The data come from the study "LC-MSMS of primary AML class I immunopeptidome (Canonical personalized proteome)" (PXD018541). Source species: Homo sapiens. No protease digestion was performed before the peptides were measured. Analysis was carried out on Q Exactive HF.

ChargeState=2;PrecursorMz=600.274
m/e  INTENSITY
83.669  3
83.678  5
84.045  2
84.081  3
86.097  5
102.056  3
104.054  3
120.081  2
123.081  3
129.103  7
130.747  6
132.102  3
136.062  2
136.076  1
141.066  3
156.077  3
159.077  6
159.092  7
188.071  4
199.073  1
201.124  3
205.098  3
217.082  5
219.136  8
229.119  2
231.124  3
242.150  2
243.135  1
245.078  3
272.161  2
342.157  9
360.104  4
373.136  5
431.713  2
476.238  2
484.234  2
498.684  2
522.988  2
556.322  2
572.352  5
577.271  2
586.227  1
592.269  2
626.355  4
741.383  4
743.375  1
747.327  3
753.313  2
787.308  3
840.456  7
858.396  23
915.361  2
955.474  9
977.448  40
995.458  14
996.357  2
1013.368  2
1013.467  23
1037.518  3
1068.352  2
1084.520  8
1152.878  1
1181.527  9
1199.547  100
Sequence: DEDVDRKHW
Chance of being right: 99%
Modified residues: none
Formula: C51H74N16O18
Monoisotopic mass: 1198.5367 Da
Bonds covered: 7 of 8
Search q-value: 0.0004
Organism: Homo sapiens
Peaks accounted for:
84.045,immonium E-18
84.081,immonium K-17
102.056,immonium E
159.092,immonium W
205.098,y_1
217.082,a_2
245.078,b_2
342.157,y_2
360.104,b_3
626.355,y_4
741.383,y_5
840.456,y_6
858.396,b_7
955.474,y_7
977.448,b_8-18
995.458,b_8
1084.520,y_8
1199.547,precursor